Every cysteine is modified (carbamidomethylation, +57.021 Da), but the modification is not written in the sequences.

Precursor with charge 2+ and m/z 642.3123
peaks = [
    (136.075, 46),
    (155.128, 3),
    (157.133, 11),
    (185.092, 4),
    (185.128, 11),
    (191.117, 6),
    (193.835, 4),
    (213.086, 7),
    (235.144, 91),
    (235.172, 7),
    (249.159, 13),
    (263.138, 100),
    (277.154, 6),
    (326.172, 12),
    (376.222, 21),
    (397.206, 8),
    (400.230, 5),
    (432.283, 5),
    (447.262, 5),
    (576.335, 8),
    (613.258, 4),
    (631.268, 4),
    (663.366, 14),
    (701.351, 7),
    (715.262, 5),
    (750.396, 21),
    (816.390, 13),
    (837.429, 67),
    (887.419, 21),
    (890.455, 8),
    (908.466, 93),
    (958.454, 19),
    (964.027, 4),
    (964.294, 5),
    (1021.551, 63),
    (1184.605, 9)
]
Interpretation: DPLAADETAPQR
Estimated confidence: 0.90
Modified residues: none
Monoisotopic mass: 1282.6153 Da
Matched intensity: 13%
Cleavages seen: 6 of 11
Measured neutral mass: 1282.610 Da
Peak labels: a2 (185.092); b2 (213.086); b3 (326.172); b4 (397.206); y3 (400.230); y6 (701.351); y7 (816.390); y8 (887.419); y9 (958.454)

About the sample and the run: Material from Cricetulus griseus was analysed. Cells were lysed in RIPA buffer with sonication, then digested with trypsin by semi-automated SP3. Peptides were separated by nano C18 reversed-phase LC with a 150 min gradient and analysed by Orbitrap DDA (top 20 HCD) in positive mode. Recorded for this sample: strain: CHO-K1 (monoclonal antibody producing); material: cells; medium: SFM-II; treatment: 37 °C (no shift). Peptides were generated by digestion with trypsin. Recorded with HCD fragmentation (instrument: Orbitrap Eclipse).